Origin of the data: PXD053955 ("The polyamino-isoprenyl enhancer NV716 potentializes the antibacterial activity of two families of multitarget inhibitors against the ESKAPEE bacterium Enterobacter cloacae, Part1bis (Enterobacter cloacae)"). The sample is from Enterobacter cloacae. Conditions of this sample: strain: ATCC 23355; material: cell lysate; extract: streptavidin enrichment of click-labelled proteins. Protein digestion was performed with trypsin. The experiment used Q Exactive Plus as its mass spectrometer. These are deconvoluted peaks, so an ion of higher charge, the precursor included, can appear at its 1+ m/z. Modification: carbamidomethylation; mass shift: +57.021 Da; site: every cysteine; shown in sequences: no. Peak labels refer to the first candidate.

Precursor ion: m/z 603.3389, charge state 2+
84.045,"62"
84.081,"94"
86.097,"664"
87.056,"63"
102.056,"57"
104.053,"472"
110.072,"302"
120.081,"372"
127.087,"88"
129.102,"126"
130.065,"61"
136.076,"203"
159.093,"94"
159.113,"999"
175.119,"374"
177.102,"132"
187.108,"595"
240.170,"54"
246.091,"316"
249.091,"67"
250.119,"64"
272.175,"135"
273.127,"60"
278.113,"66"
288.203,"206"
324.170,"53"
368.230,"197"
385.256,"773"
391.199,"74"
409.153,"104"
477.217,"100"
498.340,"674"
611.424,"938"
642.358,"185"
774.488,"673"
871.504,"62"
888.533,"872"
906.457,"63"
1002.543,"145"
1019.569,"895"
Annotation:
a2: 159.113
y5: 611.424
y8: 1019.569
y7: 888.533
y3: 385.256
y4: 498.340
y6: 774.488
immonium L/I: 86.097
b2: 187.108
immonium M: 104.053
y1: 175.119
MN internal: 246.091
y2: 288.203
immonium Y: 136.076
y3-NH3: 368.230
y8-NH3: 1002.543
MNY internal: 409.153
NYL internal: 391.199
NY internal: 278.113
NY-CO internal: 250.119
immonium N: 87.056
y7-NH3: 871.504
Interpretation: SVMNYLLPLR (high, 99%)
Explained intensity: 82%
Bonds covered: 8 of 9
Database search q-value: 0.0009
Measured neutral mass: 1204.663 Da
Peptide ends: one end was not made by the enzyme